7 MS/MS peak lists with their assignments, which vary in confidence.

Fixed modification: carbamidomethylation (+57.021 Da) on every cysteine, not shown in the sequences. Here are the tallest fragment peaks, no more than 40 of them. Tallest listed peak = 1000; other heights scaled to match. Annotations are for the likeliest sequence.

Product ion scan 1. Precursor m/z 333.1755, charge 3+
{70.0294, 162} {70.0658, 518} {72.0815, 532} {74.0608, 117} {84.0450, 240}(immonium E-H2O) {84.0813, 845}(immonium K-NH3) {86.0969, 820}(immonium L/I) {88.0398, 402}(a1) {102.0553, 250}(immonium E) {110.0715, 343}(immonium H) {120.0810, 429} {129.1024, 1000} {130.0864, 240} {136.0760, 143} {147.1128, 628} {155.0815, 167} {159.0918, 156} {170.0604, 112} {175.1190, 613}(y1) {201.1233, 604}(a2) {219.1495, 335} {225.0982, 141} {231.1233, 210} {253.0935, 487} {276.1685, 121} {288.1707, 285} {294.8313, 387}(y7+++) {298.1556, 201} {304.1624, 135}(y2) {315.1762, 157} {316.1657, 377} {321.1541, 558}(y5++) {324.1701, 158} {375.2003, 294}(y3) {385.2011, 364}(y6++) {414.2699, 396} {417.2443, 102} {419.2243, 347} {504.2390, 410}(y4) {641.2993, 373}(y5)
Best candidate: DLKHEAER
Conf.: confident
Precursor error: +5.8 ppm | Source protein: Probable ATP-dependent RNA helicase DDX10 (DDX10, Q13206) | Location: 180-187 | Observed mass: 996.505 Da | Residues whose order the peaks leave open: none

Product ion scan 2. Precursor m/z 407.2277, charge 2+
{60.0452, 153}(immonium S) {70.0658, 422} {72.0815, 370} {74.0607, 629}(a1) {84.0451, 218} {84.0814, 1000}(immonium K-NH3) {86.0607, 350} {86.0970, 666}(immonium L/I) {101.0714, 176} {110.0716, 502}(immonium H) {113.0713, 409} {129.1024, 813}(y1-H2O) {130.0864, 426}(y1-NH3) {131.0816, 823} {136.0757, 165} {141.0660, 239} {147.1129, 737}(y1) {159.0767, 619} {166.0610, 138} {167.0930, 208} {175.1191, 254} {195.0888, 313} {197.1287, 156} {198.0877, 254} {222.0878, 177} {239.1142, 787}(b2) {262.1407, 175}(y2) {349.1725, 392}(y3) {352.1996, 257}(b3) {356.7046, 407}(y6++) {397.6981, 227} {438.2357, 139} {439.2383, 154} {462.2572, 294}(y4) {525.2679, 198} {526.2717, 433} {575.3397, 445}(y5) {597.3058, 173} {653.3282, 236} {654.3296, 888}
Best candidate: THIISDK
Conf.: probable
Precursor error: +2.0 ppm | Observed mass: 812.441 Da | Residues whose order the peaks leave open: none

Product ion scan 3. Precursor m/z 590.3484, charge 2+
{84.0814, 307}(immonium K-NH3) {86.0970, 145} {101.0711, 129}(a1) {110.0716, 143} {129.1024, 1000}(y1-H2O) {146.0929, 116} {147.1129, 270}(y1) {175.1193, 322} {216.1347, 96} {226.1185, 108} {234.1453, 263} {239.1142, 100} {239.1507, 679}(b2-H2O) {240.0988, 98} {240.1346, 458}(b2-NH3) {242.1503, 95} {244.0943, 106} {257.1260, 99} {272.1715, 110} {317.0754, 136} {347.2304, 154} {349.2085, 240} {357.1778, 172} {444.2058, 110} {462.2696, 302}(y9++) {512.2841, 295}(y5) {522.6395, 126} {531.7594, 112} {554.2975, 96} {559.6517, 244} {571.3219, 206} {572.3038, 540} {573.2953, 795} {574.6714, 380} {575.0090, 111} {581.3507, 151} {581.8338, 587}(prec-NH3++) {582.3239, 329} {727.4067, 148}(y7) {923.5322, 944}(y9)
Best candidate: QKPVSKPGPNK
Conf.: likely
Observed mass: 1178.682 Da

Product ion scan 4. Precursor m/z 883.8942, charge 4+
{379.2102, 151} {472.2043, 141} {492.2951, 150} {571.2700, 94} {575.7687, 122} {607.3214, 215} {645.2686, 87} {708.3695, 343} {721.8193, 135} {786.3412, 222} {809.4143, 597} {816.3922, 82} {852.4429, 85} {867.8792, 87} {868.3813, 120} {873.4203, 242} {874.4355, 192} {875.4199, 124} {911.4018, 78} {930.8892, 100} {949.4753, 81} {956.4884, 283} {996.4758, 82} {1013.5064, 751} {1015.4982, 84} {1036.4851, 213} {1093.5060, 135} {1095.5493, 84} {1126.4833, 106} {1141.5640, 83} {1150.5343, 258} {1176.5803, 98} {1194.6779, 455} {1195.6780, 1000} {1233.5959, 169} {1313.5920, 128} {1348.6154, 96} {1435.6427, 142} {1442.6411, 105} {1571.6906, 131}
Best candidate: no reliable match
Observed mass: 3531.548 Da

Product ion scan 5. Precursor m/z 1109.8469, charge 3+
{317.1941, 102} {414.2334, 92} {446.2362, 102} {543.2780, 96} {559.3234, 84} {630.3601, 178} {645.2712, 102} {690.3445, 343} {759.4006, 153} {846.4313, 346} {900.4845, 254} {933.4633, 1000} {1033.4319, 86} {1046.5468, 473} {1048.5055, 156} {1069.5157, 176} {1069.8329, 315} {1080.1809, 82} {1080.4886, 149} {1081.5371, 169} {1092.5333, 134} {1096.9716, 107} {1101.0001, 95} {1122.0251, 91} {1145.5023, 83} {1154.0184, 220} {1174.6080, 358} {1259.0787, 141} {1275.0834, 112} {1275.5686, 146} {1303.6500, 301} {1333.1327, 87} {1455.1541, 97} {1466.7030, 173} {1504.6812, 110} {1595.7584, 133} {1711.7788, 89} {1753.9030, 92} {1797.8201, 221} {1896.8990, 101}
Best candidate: unassigned
Observed mass: 3326.519 Da

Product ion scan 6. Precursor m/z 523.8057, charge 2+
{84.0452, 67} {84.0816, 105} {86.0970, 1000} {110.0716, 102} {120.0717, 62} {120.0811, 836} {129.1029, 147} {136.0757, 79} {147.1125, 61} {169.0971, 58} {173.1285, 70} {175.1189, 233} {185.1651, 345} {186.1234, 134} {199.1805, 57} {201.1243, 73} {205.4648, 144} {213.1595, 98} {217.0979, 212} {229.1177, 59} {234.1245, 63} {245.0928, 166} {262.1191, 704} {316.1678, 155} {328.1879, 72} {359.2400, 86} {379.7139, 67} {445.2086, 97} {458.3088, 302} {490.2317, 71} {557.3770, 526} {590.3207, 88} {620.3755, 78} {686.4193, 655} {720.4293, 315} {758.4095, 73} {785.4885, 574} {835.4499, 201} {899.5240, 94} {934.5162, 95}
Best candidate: no reliable match
Observed mass: 1045.597 Da

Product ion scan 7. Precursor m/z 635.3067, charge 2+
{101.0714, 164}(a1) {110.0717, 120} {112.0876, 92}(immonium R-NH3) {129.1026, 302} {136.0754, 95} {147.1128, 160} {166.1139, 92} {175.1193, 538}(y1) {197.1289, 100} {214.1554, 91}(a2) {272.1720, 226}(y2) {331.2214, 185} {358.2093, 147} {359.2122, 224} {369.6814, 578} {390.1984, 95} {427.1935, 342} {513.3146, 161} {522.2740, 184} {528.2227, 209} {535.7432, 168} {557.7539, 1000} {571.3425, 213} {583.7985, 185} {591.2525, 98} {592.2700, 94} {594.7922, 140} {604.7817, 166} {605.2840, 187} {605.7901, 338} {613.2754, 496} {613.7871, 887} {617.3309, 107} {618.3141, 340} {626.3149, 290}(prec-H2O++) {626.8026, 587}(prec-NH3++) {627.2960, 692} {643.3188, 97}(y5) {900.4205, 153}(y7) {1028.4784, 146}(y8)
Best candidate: QLQEQQENPR
Conf.: possible
Observed mass: 1268.599 Da

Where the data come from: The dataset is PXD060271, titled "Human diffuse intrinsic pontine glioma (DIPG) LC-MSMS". Sampled organism(s): Homo sapiens. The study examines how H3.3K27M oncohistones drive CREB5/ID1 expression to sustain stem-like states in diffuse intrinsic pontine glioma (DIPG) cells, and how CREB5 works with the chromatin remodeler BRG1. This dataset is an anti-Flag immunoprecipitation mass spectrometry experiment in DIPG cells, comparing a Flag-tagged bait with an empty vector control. Proteins were subjected to digestion with trypsin. The instrument was Q Exactive HF, and the fragmentation method was HCD.